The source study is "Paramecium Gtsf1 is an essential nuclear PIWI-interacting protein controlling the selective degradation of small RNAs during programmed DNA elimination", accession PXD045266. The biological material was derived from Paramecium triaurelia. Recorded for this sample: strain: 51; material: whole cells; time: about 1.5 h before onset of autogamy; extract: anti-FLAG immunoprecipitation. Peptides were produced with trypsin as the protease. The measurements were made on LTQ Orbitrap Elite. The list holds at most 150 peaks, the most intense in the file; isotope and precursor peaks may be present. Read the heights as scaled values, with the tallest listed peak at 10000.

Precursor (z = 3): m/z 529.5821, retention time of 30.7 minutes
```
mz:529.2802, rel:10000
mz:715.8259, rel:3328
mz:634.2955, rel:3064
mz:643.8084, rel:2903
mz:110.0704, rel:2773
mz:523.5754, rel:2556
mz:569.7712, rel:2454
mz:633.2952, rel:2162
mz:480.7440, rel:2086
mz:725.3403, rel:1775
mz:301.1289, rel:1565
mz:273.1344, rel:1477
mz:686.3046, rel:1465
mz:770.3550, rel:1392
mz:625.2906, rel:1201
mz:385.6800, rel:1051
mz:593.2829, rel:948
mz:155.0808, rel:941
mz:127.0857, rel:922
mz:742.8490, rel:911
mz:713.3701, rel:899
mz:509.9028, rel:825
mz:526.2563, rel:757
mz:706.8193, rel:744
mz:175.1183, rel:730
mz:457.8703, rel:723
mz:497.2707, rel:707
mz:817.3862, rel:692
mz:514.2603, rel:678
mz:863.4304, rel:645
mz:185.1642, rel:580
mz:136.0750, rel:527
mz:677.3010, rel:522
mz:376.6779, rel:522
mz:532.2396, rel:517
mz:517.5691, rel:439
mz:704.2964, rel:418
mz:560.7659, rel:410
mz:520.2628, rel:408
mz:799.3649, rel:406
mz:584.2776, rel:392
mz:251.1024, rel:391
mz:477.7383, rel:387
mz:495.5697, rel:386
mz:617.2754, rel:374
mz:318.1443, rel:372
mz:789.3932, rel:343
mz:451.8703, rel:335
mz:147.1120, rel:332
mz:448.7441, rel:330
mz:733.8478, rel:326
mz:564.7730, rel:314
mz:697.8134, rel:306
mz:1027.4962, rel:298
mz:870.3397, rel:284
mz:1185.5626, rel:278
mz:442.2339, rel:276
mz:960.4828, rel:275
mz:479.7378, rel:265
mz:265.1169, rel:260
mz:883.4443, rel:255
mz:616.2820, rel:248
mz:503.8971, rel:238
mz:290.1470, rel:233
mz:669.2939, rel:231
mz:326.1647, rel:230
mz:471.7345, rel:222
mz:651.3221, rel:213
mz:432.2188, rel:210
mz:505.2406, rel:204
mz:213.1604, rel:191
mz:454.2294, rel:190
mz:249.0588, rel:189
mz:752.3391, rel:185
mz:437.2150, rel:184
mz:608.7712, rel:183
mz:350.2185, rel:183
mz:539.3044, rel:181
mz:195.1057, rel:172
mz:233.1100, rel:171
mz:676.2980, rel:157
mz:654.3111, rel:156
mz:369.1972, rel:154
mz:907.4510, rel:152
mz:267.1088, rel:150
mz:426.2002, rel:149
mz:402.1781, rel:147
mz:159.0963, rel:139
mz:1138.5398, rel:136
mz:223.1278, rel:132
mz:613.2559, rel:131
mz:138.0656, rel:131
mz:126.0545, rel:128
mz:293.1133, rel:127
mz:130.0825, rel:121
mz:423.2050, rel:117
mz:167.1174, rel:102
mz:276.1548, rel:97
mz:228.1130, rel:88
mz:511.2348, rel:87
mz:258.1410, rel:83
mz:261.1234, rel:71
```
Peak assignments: 175.1183 y1; 290.1470 y2; 532.2396 y4; 633.2952 y5; 770.3550 y6; 385.6800 y6^2+; 883.4443 y7; 1027.4962 y9; 564.7730 y10^2+; 1185.5626 y11; 593.2829 y11^2+; 643.8084 y12^2+; 725.3403 y13^2+; 301.1289 b2; 402.1781 b3; 617.2754 b6; 704.2964 b7; 817.3862 b8; 706.8193 b13^2+; 752.3391 y6-18; 376.6779 y6-18^2+; 505.2406 y9-18^2+; 584.2776 y11-18^2+; 799.3649 b8-18; 697.8134 b13-18^2+; 273.1344 a2; 789.3932 a8; 523.5754 precursor-18^3+; 265.1169 YT internal; 110.0704 imm(H); 136.0750 imm(Y)
Leading candidate: HYTGTGSLHTNQDR
Chance of being right: 99%
Not ruled out: nothing close
Mods: none
Monoisotopic mass: 1585.7233 Da
Precursor error: +0.7 ppm
Cleavages seen: 12 of 13
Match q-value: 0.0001
Neutral mass: 1585.724 Da
Specificity: one end was not made by the enzyme
Order not fixed by the main ion series: N11-Q12